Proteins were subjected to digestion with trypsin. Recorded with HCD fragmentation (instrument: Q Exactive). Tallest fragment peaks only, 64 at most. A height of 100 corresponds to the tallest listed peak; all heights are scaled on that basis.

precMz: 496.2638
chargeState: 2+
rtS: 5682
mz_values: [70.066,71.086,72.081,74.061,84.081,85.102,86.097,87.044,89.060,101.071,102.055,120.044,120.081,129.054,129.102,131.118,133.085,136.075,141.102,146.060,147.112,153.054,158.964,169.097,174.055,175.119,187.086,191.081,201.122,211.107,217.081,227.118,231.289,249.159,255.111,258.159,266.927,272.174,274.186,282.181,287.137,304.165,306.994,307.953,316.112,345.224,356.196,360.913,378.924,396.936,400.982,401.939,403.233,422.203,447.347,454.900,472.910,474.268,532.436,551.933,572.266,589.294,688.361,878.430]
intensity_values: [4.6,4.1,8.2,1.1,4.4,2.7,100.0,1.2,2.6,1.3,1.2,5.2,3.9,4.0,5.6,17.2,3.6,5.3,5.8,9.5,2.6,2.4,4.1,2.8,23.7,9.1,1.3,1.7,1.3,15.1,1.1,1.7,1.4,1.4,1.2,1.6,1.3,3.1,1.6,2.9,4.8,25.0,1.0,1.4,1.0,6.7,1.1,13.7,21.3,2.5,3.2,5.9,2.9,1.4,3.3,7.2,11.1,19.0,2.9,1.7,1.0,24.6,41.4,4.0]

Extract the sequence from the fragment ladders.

The uncharged mass of the precursor at m/z 496.2638 (2+) is 990.513 Da.

Reading the y ions from the C-terminus, with water plus a proton (19.018) as the start:
y1 175.119: +156.101 = R
y2 274.186: +99.067 = V
y3 345.224: +71.038 = A
y4 474.268: +129.044 = E
y5 589.294: +115.026 = D
y6 688.361: +99.067 = V
y7 878.430: +190.069 = W(+3.99)
What remains between the final y ion and the whole peptide (MH+)? 113.09 = L/I

From a start of one proton (1.007), the b ions read from the N-terminal end:
b2 304.165: +303.158 = possibly F + R
b3 403.233: +99.068 = V

The matching peptide is LW[Trp->Kynurenin]VDEAVR; 990.513 Da is its calculated mass. Telling L from I takes more than these masses.

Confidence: 0.90
Ion assignments:
- 86.097: Imm-L/I
- 688.361: y6
- 304.165: b2
- 589.294: y5
- 474.268: y4
- 175.119: y1
- 72.081: Imm-V
- 345.224: y3
- 878.430: y7
- 403.233: b3
- 274.186: y2
- 102.055: Imm-E
- 572.266: y5-NH3
- 316.112: internal DEA